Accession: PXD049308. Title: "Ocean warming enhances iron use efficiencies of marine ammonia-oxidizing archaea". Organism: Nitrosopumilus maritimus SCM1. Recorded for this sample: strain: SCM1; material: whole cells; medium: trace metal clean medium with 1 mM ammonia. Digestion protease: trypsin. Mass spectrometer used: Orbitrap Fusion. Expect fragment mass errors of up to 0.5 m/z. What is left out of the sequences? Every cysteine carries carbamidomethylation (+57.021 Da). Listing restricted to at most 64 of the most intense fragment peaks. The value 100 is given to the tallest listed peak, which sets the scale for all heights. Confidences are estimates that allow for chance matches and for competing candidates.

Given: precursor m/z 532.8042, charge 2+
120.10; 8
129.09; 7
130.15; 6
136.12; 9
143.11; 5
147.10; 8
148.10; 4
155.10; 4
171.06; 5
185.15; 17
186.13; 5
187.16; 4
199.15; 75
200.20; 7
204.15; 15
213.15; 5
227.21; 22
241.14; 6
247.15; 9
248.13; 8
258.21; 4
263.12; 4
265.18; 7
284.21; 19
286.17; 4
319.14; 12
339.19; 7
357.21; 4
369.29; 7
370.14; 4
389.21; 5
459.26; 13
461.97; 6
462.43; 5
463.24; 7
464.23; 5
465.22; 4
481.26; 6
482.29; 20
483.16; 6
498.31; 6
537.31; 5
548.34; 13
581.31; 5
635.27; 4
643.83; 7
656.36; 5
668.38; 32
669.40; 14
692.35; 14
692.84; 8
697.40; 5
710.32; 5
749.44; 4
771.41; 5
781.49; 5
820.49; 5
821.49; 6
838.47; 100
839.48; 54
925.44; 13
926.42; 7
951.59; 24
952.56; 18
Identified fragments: y1 147.10 | y2 204.15 | y3 319.14 | y4 482.29 | y5 581.31 | y6 668.38 | y7 781.49 | y8 838.47 | y9 951.59 | b2 227.21 | b3 284.21 | y1-H2O 129.09 | y8-H2O 820.49 | y8-NH3 821.49 | a2 199.15 | a4 369.29 | immonium Y 136.12 | y4 iso1 483.16 | y6 iso1 669.40 | y8 iso1 839.48 | y9 iso1 952.56
Match: ILGLSVYDGK - very strong
Mods: none | Calculated monoisotopic mass: 1063.5914 Da | Precursor error: +2.3 ppm | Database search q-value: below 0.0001 | Protein: NUDIX hydrolase (Nmar_1716, A9A2T5) | Species: Nitrosopumilus maritimus | Precursor neutral mass: 1063.594 Da